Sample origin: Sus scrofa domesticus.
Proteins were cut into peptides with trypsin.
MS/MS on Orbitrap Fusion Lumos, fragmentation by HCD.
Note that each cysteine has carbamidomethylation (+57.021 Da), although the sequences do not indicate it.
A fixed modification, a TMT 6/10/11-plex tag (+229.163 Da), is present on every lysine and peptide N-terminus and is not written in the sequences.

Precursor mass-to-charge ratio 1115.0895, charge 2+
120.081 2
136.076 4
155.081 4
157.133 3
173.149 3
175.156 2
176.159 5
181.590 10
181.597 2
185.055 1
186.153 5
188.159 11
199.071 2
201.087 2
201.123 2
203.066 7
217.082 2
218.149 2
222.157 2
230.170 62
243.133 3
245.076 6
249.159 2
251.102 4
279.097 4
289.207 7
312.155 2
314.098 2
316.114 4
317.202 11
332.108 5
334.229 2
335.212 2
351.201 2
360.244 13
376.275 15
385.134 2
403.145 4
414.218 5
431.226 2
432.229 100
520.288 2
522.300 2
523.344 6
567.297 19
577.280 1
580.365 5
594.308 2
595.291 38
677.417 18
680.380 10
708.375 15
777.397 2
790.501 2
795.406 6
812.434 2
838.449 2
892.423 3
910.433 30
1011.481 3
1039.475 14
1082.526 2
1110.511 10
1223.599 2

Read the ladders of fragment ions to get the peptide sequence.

Given a precursor m/z of 1115.0895 and a charge of 2+, the neutral mass equals 2228.164 Da.

Take water plus a proton (19.018) as the start and read the y series from the C-terminus:
y1 376.275: +357.257 = K(+229.16)
y2 523.344: +147.069 = F
y3 580.365: +57.021 = G
y4 677.417: +97.052 = P
y5 790.501: +113.084 = L/I
From: last y ion; to: whole peptide (MH+); difference: 1438.67 = an unresolved gap

b ladder from the N-terminus, baseline proton = 1.007:
b1 317.202: +316.195 = S with the terminal +229.16
b2 432.229: +115.027 = D
b3 595.291: +163.062 = Y
b4 708.375: +113.084 = L/I
b5 795.406: +87.031 = S
b6 910.433: +115.027 = D
b7 1039.475: +129.042 = E
b8 1110.511: +71.036 = A
b9 1223.599: +113.088 = L/I

Between the cleavages of b 1223.599 and y 790.501, by the precursor mass: 216.08 = a gap consistent with D + T, or E + S

That gives SDYLSDEAL[216.08]LPGFK; these steps do not settle the rest. L is written for L/I.

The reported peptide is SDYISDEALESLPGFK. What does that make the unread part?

ES accounts for the 216.08 gap (calc. 216.075).
The whole peptide comes to 2228.162 Da, against 2228.164 measured.

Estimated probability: 99%
Identified fragments: 376.28 (y1), 523.34 (y2), 580.37 (y3), 677.42 (y4), 790.50 (y5), 317.20 (b1), 432.23 (b2), 595.29 (b3), 708.38 (b4), 795.41 (b5), 910.43 (b6), 1039.48 (b7), 1110.51 (b8), 1223.60 (b9), 414.22 (b2-18), 577.28 (b3-18), 777.40 (b5-18), 892.42 (b6-18), 289.21 (a1), 567.30 (a3), 680.38 (a4), 1011.48 (a7), 155.08 (int. PG), 185.06 (int. SD-18), 199.07 (int. ES-18), 201.09 (int. EA), 201.12 (int. IS), 203.07 (int. SD), 217.08 (int. ES), 243.13 (int. LE), 245.08 (int. DE), 251.10 (int. DY-28), 279.10 (int. DY), 314.10 (int. SDE-18), 316.11 (int. DEA), 332.11 (int. SDE), 403.15 (int. SDEA), 120.08 (imm F), 136.08 (imm Y), 230.17 (intact tag)